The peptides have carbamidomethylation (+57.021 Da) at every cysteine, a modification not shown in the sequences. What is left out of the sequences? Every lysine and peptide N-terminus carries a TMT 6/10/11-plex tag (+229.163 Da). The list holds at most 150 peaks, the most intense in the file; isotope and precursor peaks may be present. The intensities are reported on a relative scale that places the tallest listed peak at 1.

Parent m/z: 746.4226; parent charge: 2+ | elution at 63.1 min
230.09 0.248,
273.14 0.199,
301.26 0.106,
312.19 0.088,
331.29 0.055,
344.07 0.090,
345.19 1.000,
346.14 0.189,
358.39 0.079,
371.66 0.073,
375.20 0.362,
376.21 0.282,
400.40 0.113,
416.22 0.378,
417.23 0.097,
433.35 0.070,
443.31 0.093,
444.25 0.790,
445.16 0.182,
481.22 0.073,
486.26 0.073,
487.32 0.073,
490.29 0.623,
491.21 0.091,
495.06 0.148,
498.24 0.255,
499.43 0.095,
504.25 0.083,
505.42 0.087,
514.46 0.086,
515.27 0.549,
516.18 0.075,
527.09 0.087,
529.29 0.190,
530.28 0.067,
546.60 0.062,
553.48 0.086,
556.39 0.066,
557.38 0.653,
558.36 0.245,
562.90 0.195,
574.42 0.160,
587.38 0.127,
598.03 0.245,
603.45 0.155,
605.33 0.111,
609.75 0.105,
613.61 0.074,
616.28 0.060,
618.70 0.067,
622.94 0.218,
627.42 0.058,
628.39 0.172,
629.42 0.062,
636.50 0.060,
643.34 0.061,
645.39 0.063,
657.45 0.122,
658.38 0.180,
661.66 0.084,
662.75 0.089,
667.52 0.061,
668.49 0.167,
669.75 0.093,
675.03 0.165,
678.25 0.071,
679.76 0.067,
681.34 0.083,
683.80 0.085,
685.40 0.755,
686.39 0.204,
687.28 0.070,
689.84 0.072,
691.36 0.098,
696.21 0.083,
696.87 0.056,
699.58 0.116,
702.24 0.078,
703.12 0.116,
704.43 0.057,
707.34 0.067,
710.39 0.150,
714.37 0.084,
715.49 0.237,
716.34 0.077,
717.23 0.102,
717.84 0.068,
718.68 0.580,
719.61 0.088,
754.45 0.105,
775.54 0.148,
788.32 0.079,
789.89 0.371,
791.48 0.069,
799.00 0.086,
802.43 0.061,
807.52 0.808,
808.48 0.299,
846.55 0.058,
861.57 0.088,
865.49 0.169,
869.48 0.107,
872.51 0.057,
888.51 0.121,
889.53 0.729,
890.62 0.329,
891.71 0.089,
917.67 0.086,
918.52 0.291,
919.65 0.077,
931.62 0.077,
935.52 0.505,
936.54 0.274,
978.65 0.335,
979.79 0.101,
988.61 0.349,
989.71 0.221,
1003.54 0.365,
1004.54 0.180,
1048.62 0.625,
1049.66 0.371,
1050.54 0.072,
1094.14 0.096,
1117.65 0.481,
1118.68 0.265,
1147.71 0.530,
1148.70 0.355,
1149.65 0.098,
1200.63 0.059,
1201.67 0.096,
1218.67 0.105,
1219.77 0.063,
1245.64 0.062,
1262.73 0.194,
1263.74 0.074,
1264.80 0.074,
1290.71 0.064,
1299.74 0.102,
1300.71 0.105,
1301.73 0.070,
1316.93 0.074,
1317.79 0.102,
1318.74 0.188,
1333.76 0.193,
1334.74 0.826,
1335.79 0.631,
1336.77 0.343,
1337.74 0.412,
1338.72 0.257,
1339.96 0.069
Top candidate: DVLQGFVETVR (secure)
Mods: only the fixed ones | Calculated monoisotopic mass: 1490.8296 Da | Mass error: +0.7 ppm | Intensity explained: 46% | Backbone bonds with an ion: 9 of 10 | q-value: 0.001 | Protein match: NAD(P)-binding domain-containing protein (PCAL00307_LOCUS16429, A0A7S4A1M2) | Location: 436-446 | Order taken from the database: G5-F6
Annotation:
b1: 345.19
y7: 807.52
b2: 444.25
b4: 685.40
b6: 889.53
b3: 557.38
y9: 1048.62
y10: 1147.71
y8: 935.52
b8: 1117.65
a2: 416.22
y9 iso1: 1049.66
y3: 375.20
y10 iso1: 1148.70
b7: 988.61
b6 iso1: 890.62
y7 iso1: 808.48
y8-NH3: 918.52
y8 iso1: 936.54
b8 iso1: 1118.68
b3 iso1: 558.36
b7 iso1: 989.71
b4 iso1: 686.39
a3: 529.29
b2 iso1: 445.16
b4-NH3: 668.49
y10++: 574.42
y5: 603.45
a4: 657.45
b9: 1218.67
b10-NH3: 1300.71
b10: 1317.79
b10-H2O: 1299.74
b9-NH3: 1201.67
y4: 504.25
y8-NH3 iso1: 919.65
y4-H2O: 486.26
y4-NH3: 487.32
b10-NH3 iso1: 1301.73
b9 iso1: 1219.77
b4-H2O: 667.52
b9-H2O: 1200.63
b6-NH3: 872.51

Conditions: The sample was prepared from Pelagomonas calceolata. Sample conditions: strain: CCMP1756; material: cells; medium: Aquil synthetic seawater; mixed conditions: iron replete, deplete and resupply at high and low light, day and night, plus pooled reference; fraction: 3. Protein cleavage by trypsin. The measurements used LTQ Orbitrap Velos as the mass spectrometer and CID for fragmentation. Low-resolution MS/MS; allow 0.5 m/z on fragment masses.